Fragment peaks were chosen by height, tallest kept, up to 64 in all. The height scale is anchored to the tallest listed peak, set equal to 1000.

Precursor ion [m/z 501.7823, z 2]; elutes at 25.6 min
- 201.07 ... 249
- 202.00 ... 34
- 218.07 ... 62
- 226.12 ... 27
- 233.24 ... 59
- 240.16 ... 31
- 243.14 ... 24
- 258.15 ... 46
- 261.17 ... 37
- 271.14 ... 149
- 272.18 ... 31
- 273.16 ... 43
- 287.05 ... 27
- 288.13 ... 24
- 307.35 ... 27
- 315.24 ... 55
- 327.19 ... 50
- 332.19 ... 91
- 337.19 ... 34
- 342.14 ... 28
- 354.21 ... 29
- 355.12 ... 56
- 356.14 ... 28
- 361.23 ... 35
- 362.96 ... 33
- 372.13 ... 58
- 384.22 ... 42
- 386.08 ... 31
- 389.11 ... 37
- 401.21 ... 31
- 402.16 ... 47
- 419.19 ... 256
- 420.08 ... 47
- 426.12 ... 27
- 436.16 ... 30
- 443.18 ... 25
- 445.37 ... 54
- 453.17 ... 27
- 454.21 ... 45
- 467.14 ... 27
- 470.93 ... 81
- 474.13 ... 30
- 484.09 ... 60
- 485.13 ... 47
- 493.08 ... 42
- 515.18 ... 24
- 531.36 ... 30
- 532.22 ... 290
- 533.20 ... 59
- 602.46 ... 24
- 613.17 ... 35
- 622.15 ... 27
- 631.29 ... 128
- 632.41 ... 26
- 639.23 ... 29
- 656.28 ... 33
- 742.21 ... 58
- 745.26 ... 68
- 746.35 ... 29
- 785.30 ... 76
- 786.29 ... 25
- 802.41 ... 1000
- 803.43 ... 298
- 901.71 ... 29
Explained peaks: 218.07 (y(2) +AK), 332.19 (y(3) +N), 419.19 (y(4) +S), 532.22 (y(5) +L), 631.29 (y(6) +V), 745.26 (y(7) +N), 802.41 (y(8) +G), 201.07 (b(2) +TV), 258.15 (b(3) +G), 372.13 (b(4) +N), 515.18 (y(5)-NH3), 240.16 (b(3)-H2O), 354.21 (b(4)-H2O), 355.12 (b(4)-NH3), 453.17 (b(5)-H2O), 454.21 (b(5)-NH3), 420.08 (y(4) iso1), 533.20 (y(5) iso1), 632.41 (y(6) iso1), 746.35 (y(7) iso1), 803.43 (y(8) iso1)
Top hit: TVGNVLSNAK (99%)
Mods: none | Precursor mass error: -0.5 ppm | Residues the ladder does not order: T1-V2, A9-K10

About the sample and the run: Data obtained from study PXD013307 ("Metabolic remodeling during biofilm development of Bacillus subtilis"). The sample under study is from Bacillus subtilis subsp. subtilis NCIB 3610 = ATCC 6051 = DSM 10. Sample conditions: strain: NCIB 3610; material: pellicle biofilm cells; time: 28 h. Proteins were digested with trypsin. Fragmentation mode: HCD. Expect fragment mass errors of up to 0.5 m/z.